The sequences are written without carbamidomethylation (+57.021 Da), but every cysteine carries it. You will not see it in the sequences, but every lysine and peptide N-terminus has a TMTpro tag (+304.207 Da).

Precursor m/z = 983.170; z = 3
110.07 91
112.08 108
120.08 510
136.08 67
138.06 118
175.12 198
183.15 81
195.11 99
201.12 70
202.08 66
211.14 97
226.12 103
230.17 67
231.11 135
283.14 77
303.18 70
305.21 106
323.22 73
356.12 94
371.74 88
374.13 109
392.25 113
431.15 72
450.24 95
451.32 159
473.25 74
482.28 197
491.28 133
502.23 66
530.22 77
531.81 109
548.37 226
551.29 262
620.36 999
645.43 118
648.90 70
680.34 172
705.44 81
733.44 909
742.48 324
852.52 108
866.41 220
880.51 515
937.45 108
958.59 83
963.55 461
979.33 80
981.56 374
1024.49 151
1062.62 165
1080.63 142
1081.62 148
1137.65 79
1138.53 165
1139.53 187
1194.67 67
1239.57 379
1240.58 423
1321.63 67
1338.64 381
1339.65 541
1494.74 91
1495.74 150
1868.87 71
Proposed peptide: SLDIFTVGGSGDGVVTNSAWETFQR (fairly confident)
Modified residues: only the fixed ones; Chemical formula: C124[13C]7H200N32[15N]2O43; Explained intensity: 72%; Protein match: Laminin subunit beta-1 (LAMB1, P07942)
Peak assignments: imm. F 120.08, y1 175.12, internal TV 201.12, internal NS 202.08, y2 303.18, cleaved tag 305.21, b1 392.25, y3 450.24, y4 551.29, b3 620.36, y5 680.34, a4 705.44, b4 733.44, y6 866.41, b5 880.51, y7 937.45, b6-H2O 963.55, b6 981.56, y8 1024.49, b7-H2O 1062.62, b7 1080.63, b7+i 1081.62, b8 1137.65, y9 1138.53, y9+i 1139.53, b9 1194.67, y10 1239.57, y10+i 1240.58, y11-NH3 1321.63, y11 1338.64, y11+i 1339.65, y13 1494.74, y13+i 1495.74

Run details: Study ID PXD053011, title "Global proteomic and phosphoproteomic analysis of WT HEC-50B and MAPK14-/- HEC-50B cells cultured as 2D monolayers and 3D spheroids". Species of origin: Homo sapiens. Sample details: strain: HEC-50B; material: cells; time: 12 days culture; extract: phosphopeptides (Fe-NTA enrichment); mixed conditions: wild type and MAPK14 knockout, 2D monolayer and 3D spheroid; fraction: 4. Proteins were cut into peptides with trypsin. Spectra from Orbitrap Exploris 480, fragmentation method HCD.